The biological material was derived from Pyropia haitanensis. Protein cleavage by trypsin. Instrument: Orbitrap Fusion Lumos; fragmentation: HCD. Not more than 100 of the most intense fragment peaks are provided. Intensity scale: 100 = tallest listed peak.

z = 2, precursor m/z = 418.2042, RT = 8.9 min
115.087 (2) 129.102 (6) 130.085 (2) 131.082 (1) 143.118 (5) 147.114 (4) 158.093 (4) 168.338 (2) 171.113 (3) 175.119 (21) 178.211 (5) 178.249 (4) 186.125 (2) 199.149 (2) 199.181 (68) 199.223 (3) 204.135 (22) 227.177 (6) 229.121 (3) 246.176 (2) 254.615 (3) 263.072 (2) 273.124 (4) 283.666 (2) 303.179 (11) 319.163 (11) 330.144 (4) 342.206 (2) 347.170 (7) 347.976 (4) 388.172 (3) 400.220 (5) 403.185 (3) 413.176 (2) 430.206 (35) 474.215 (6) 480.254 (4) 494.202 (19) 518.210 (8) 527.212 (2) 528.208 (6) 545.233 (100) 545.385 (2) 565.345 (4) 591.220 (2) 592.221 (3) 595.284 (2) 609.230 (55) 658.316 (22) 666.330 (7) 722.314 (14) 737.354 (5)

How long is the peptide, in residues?
The peptide is 7 residues long.

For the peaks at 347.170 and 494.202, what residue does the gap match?
That is a gap of 147.032, so it matches methionine (M) with oxidation (residue mass 147.035).

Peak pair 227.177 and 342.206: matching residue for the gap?
The spacing comes out at 115.029. That corresponds to aspartate (D), residue mass 115.027.

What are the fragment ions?
158.093 -> y1-NH3, 175.119 -> y1, 199.181 -> a2, 227.177 -> b2, 273.124 -> y2-NH3, 330.144 -> y3-NH3, 342.206 -> b3, 347.170 -> y3, 430.206 -> y4-CH4SO, 494.202 -> y4, 545.233 -> y5-CH4SO, 591.220 -> y5-H2O, 609.230 -> y5, 658.316 -> y6-CH4SO, 722.314 -> y6

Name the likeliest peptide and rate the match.
LIDM(+15.99)GDR
How sure: 99%

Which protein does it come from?
Uncharacterized protein (I4F81_007035, A0ACC3C3F5, Pyropia yezoensis), residues 122 to 128.